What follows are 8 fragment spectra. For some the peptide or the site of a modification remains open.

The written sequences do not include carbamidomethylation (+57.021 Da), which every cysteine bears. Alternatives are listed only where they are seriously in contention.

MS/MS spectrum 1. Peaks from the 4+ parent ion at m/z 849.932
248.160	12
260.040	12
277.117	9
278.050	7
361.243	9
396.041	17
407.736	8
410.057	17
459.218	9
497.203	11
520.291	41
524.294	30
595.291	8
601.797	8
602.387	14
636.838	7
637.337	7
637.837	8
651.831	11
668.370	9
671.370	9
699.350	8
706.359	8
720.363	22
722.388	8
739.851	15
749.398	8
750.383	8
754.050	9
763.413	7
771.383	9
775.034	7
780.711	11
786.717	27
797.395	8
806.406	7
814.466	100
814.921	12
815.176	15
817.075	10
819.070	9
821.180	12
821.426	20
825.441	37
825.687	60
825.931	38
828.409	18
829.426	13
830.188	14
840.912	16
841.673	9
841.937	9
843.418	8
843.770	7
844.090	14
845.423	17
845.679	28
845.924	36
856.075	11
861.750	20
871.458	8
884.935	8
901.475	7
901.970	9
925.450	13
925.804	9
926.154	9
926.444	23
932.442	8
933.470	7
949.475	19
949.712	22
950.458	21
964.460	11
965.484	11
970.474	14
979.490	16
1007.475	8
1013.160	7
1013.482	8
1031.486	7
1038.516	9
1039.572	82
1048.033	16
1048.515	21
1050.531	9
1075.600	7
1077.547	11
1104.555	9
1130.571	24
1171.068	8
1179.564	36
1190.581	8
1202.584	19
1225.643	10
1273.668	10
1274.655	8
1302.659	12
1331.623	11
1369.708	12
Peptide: ALRNS[Phospho]PKNEVLHTDIMKGSGEPQPDLQLTK - 99%
Intensity explained: 61%; Bond coverage: 15 of 29
Matched peaks:
y2: 248.160
y3: 361.243
y7++: 407.736
y9++: 520.291
b5-H3PO4: 524.294
b10++: 595.291
y5: 602.387
b11++: 651.831
int(PDLQLT): 668.370
b12-H3PO4++: 671.370
b12++: 720.363
y14++: 749.398
b21+++: 786.717
y15-NH3++: 806.406
y7: 814.466
y15++: 814.921
b22+++: 819.070
prec-H3PO4++++: 825.441
prec-H3PO4++++ isotope: 825.687
prec-H3PO4++++ 2nd isotope: 825.931
b14++: 828.409
prec-H2O++++: 845.423
prec-NH3++++: 845.679
prec-NH3++++ isotope: 845.924
b23+++: 861.750
y16++: 871.458
b15++: 884.935
b16-H3PO4++: 901.475
b16-H3PO4++ isotope: 901.970
y25+++: 925.804
y25+++ isotope: 926.154
b25+++: 932.442
b16++: 950.458
y18++: 979.490
y9: 1039.572
y19++: 1048.033
b28+++: 1050.531
b19-H2O++: 1077.547
y20++: 1104.555
b21-H3PO4++: 1130.571
b21-NH3++: 1171.068
b21++: 1179.564
y11: 1225.643
a11: 1274.655
b11: 1302.659
b24-H2O++: 1331.623
y13: 1369.708

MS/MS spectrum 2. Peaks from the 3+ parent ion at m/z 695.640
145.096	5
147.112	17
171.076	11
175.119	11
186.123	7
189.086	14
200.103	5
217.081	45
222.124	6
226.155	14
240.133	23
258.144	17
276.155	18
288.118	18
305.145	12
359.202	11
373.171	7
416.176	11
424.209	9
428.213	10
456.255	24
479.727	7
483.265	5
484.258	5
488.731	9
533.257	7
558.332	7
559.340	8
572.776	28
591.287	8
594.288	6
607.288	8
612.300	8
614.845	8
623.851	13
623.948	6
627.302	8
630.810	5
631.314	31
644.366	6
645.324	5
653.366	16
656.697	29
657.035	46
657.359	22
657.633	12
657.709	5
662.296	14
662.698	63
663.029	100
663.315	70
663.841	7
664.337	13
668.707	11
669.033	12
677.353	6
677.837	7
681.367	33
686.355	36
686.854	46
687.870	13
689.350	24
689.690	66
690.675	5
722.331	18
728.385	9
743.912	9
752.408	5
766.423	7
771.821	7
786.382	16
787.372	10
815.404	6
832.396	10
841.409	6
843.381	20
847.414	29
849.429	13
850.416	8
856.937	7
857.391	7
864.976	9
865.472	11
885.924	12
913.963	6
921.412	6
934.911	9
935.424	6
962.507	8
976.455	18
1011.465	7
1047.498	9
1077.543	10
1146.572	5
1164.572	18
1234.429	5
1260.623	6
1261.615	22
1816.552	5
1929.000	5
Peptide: TDAQKTES[Phospho]PAEGKEQEEK - 98%
Intensity explained: 31%; Bond coverage: 12 of 17
Matched peaks:
y1: 147.112
a2: 189.086
b2: 217.081
y2-H2O: 258.144
y2: 276.155
b3: 288.118
b4: 416.176
y7++: 424.209
y8-H2O++: 479.727
y8++: 488.731
y4: 533.257
y10++: 572.776
y11-H3PO4++: 607.288
int(PAEGKE): 612.300
b6-H2O: 627.302
b6: 645.324
y5: 662.296
b13-H3PO4++: 663.315
y13-H3PO4++: 722.331
y14-H3PO4++: 786.382
b8-H3PO4: 843.381
y7: 847.414
y15-H3PO4++: 850.416
y16-H3PO4++: 885.924
y16++: 934.911
y16++ isotope: 935.424
y8: 976.455
b10-H3PO4: 1011.465
y9: 1047.498

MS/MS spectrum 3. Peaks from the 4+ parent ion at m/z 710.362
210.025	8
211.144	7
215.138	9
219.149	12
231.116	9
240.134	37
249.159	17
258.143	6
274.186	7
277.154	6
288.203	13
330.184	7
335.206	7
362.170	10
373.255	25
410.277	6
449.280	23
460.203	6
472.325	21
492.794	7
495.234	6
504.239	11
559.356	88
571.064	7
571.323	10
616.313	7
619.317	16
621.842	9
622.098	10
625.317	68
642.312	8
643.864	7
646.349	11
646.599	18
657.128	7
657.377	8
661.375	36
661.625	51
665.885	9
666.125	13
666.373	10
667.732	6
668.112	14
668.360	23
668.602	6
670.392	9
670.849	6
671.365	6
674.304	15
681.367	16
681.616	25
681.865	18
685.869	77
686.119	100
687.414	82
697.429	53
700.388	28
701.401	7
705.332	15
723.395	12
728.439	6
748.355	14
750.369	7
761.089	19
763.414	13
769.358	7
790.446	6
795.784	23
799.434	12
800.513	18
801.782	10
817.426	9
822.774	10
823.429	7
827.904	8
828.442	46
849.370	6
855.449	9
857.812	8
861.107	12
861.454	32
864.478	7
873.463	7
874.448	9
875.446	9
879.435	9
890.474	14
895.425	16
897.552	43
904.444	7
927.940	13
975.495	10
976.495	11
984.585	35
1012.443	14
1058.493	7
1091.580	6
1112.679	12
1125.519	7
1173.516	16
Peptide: ASVSDLS[Phospho]PRERS[Phospho]PALKSPLQSVVVR - 95%
Intensity explained: 44%; Bond coverage: 13 of 24
Matched peaks:
b3-H2O: 240.134
b3: 258.143
y2: 274.186
y6-H2O++: 335.206
y3: 373.255
int(PALK): 410.277
y8++: 449.280
b5: 460.203
y4: 472.325
y9++: 492.794
y5: 559.356
b7-H3PO4: 642.312
y6-NH3: 670.392
y23++++: 670.849
b12-H3PO4++: 674.304
prec-H3PO4++++: 685.869
prec-H3PO4++++ isotope: 686.119
y6: 687.414
y13++: 697.429
y18+++: 700.388
y22+++: 861.107
y22+++ isotope: 861.454
y8: 897.552
y9: 984.585
y10: 1112.679

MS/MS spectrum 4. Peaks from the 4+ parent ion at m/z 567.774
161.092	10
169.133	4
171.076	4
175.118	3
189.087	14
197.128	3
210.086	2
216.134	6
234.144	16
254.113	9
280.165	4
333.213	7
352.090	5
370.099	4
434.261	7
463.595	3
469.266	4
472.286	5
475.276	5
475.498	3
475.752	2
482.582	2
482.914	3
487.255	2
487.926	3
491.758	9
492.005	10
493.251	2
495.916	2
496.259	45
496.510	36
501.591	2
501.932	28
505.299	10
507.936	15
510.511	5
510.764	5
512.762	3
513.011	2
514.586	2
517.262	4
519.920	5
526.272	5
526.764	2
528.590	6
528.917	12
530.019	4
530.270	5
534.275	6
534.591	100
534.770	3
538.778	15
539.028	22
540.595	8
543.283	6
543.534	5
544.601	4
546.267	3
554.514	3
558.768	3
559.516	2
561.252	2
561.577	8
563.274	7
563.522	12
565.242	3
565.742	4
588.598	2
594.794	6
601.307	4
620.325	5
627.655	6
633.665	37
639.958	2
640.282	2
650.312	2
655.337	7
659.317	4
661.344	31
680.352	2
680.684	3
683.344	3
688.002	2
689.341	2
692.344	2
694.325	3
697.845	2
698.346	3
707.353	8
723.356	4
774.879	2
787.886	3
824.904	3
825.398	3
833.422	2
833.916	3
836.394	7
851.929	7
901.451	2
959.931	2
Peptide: STT[Phospho]PVKEKEHSKESDATVSK - 85%; or S[Phospho]TTPVKEKEHSKESDATVSK - 10%
Intensity explained: 33%; Bond coverage: 16 of 19
Matched peaks (first sequence):
a2: 161.092
b2-H2O: 171.076
b2: 189.087
y2-H2O: 216.134
y2: 234.144
y3: 333.213
b3-H2O: 352.090
b3: 370.099
y4: 434.261
y17++++: 475.498
y17++++ isotope: 475.752
y13+++: 482.582
y13+++ isotope: 482.914
b9-H3PO4++: 491.758
y5: 505.299
y10-H2O++: 517.262
y10++: 526.272
y10++ isotope: 526.764
prec-H3PO4++++: 543.283
prec-H3PO4++++ isotope: 543.534
prec-H2O++++: 563.274
prec-NH3++++: 563.522
b15+++: 588.598
y11++: 594.794
y16+++: 601.307
y6: 620.325
y17+++: 633.665
y12-H2O++: 650.312
y12++: 659.317
y7-H2O: 689.341
b6: 694.325
y7: 707.353
y13++: 723.356
y14++: 787.886
b15-H3PO4++: 833.422
b15-H3PO4++ isotope: 833.916
y8: 836.394
y15++: 851.929
y16++: 901.451
b17-NH3++: 959.931

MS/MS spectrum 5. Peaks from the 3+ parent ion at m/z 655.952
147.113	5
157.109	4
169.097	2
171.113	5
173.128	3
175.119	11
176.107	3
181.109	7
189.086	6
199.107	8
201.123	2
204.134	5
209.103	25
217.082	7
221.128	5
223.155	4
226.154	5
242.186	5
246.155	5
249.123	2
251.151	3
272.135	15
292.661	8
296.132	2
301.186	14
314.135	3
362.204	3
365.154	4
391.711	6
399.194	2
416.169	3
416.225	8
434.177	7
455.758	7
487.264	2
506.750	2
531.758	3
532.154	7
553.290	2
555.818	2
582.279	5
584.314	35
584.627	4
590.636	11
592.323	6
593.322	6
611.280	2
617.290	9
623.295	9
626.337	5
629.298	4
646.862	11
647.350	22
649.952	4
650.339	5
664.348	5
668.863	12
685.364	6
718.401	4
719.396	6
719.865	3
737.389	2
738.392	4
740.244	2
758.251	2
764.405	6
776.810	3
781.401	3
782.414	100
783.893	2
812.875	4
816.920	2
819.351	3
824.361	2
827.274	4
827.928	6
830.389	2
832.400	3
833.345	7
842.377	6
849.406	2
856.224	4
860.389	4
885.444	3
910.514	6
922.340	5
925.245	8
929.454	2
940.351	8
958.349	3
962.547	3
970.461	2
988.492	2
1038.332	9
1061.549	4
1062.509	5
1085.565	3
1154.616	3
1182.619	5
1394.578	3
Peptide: HASS[Phospho]S[Phospho]PESLKPTPAPGSR - 80%; or HAS[Phospho]SS[Phospho]PESLKPTPAPGSR - 20%
Matched peaks (first sequence):
y1-H2O: 157.109
int(PA): 169.097
int(PT-CO): 171.113
int(SL-CO): 173.128
y1: 175.119
a2: 181.109
int(ES-CO): 189.086
int(PT): 199.107
int(SL): 201.123
b2: 209.103
int(ES): 217.082
int(KP): 226.154
int(LK): 242.186
y6++: 292.661
b3: 296.132
int(PES): 314.135
b4-H3PO4: 365.154
y8++: 391.711
y4-NH3: 399.194
y4: 416.225
y9++: 455.758
y5: 487.264
b5-H3PO4: 532.154
y11++: 555.818
y6: 584.314
prec-H3PO4+++: 623.295
prec-H2O+++: 649.952
y13++: 668.863
y7: 685.364
b7-H3PO4: 758.251
y8-H2O: 764.405
y8: 782.414
y16-H3PO4++: 830.389
b7: 856.224
y9: 910.514
b8-H2O: 925.245
b9-H2O: 1038.332

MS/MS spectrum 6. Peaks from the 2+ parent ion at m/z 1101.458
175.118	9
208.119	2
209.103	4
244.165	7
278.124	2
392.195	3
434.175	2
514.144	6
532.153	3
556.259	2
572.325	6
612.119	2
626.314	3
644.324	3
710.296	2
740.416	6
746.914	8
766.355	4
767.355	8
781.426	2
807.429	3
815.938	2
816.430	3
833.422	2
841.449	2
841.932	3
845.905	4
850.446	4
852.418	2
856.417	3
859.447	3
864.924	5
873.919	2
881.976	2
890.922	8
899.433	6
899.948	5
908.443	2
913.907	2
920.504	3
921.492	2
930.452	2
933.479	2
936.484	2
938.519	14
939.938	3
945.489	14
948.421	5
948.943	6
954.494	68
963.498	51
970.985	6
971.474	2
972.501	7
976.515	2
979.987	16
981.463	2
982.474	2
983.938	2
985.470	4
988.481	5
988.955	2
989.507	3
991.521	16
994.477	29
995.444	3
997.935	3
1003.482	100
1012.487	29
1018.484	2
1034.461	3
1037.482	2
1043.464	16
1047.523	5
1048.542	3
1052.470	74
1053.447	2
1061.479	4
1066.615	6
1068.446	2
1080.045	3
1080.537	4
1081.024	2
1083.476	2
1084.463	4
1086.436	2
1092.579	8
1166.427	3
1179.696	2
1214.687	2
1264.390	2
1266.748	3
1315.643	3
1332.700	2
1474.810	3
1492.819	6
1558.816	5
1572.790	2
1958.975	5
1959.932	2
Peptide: HAS[Phospho]S[Phospho]S[Phospho]PESLKPTPAPGSRR - 85%; or HAS[Phospho]SS[Phospho]PES[Phospho]LKPTPAPGSRR - 5%; or HAS[Phospho]S[Phospho]SPES[Phospho]LKPTPAPGSRR - 5%
Intensity explained: 23%; Bond coverage: 9 of 18
Matched peaks (first sequence):
y1: 175.118
b2: 209.103
b3-H3PO4: 278.124
y5: 572.325
b5-H3PO4: 612.119
y7: 740.416
y14++: 746.914
y15-H3PO4++: 781.426
y16-H3PO4++: 864.924
y16++: 913.907
y9-H2O: 920.504
y9-NH3: 921.492
y9: 938.519
y17-H3PO4++: 948.421
y18-H3PO4++: 983.938
prec-H3PO4++: 1052.470
y10: 1066.615
b10-H3PO4: 1166.427
y11: 1179.696
b10: 1264.390
y14-H2O: 1474.810
y14: 1492.819

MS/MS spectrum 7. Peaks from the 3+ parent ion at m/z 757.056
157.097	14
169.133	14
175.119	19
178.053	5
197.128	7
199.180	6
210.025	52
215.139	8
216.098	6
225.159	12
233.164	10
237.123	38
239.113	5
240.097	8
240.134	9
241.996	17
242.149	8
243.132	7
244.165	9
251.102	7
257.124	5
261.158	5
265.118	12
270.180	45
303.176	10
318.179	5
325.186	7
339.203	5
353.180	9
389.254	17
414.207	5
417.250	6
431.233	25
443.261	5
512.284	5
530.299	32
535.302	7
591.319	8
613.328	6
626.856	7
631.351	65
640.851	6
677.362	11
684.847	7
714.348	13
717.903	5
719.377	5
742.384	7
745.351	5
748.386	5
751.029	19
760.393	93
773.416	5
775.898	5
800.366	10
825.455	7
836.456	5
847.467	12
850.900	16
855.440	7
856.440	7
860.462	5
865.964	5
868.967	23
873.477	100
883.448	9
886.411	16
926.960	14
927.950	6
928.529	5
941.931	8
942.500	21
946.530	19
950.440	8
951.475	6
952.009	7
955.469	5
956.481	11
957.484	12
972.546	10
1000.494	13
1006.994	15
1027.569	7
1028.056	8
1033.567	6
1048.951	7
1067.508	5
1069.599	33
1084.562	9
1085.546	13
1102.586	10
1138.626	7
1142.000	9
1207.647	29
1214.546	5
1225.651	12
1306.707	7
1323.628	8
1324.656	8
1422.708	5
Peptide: VGLFSSQKVSS[Phospho]PVLETVQQR - 98%
Intensity explained: 54%; Bond coverage: 18 of 19
Matched peaks:
b2: 157.097
int(PV-CO): 169.133
y1: 175.119
int(PV): 197.128
int(LE-CO): 215.139
int(SQ): 216.098
int(LF-CO): 233.164
int(LE): 243.132
int(QQ): 257.124
int(LF): 261.158
b3: 270.180
y2: 303.176
int(GLF): 318.179
a4: 389.254
y3-NH3: 414.207
b4: 417.250
y3: 431.233
int(SQKV): 443.261
y4: 530.299
y9++: 535.302
y5: 631.351
b7: 719.377
y6-H2O: 742.384
y6: 760.393
y13++: 775.898
b8: 847.467
y7: 873.477
y15++: 883.448
y16++: 926.960
b9-H2O: 928.529
b9: 946.530
y8: 972.546
y17++: 1000.494
b10: 1033.567
y9: 1069.599
y19++: 1085.546
b11-H3PO4: 1102.586
y10-H3PO4: 1138.626
y11-H3PO4: 1225.651
y11: 1323.628
y12: 1422.708

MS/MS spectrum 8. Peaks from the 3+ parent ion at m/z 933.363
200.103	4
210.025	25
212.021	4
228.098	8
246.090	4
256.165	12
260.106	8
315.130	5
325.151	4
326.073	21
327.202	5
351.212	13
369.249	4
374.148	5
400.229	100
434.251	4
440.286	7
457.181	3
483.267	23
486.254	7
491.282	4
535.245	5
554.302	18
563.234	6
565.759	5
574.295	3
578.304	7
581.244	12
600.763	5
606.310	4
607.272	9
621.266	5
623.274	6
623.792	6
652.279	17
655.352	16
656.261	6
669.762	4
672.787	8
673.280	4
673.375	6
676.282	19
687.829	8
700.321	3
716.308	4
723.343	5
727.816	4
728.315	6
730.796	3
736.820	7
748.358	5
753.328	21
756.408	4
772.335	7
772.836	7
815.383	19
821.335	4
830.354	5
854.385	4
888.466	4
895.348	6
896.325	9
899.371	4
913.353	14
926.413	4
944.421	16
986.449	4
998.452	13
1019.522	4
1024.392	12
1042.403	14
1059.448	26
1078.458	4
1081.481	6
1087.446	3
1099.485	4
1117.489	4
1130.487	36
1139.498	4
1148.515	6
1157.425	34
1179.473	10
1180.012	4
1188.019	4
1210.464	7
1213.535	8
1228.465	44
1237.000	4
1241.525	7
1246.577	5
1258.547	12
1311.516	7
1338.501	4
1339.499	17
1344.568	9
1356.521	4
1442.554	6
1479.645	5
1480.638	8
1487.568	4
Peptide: SGT[Phospho]PPRPGS[Phospho]VTNMQADECTAT[Phospho]PQR - 85%; or S[Phospho]GTPPRPGS[Phospho]VTNMQADECTAT[Phospho]PQR - 15%
Intensity explained: 76%; Bond coverage: 13 of 23
Matched peaks (first sequence):
int(QA): 200.103
b3-H3PO4: 228.098
int(NM): 246.090
int(MQ): 260.106
int(QAD): 315.130
b4-H3PO4: 325.151
b3: 326.073
int(PPR): 351.212
int(NMQ): 374.148
y3: 400.229
y7++: 457.181
y4-H3PO4: 483.267
y5-H3PO4: 554.302
y4-H2O: 563.234
b6-H3PO4: 578.304
y4: 581.244
b12-H3PO4++: 607.272
y5: 652.279
y6-H3PO4: 655.352
b12++: 656.261
y11-H2O++: 669.762
b13-H3PO4++: 672.787
b13-H3PO4++ isotope: 673.280
b6: 676.282
b14-H3PO4++: 736.820
y6: 753.328
b15-H3PO4++: 772.335
b15-H3PO4++ isotope: 772.836
y7-H3PO4: 815.383
b15++: 821.335
b8: 830.354
y7-H2O: 895.348
y7-NH3: 896.325
b9-H3PO4: 899.371
y7: 913.353
y8-H3PO4: 944.421
b10-H3PO4: 998.452
y8-H2O: 1024.392
y8: 1042.403
y9-H3PO4: 1059.448
b11-H3PO4: 1099.485
y10-H3PO4: 1130.487
y20-H3PO4++: 1139.498
y9: 1157.425
b11-H2O: 1179.473
y21-H3PO4++: 1188.019
y10-H2O: 1210.464
b12-H3PO4: 1213.535
y10: 1228.465
y21++: 1237.000
y11-H3PO4: 1258.547
b12: 1311.516
y11-H2O: 1338.501
y11-NH3: 1339.499
b13-H3PO4: 1344.568
y11: 1356.521
b13: 1442.554
y12: 1487.568

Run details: The sample comes from Mus musculus. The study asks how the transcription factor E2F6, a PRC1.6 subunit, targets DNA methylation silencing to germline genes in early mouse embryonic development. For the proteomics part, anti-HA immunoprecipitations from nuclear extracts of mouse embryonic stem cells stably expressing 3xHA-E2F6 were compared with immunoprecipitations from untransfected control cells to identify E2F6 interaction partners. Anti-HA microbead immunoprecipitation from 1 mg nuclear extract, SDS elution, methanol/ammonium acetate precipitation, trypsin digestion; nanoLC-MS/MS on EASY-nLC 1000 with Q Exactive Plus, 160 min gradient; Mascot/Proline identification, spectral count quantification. Instrument of acquisition: Q Exactive Plus.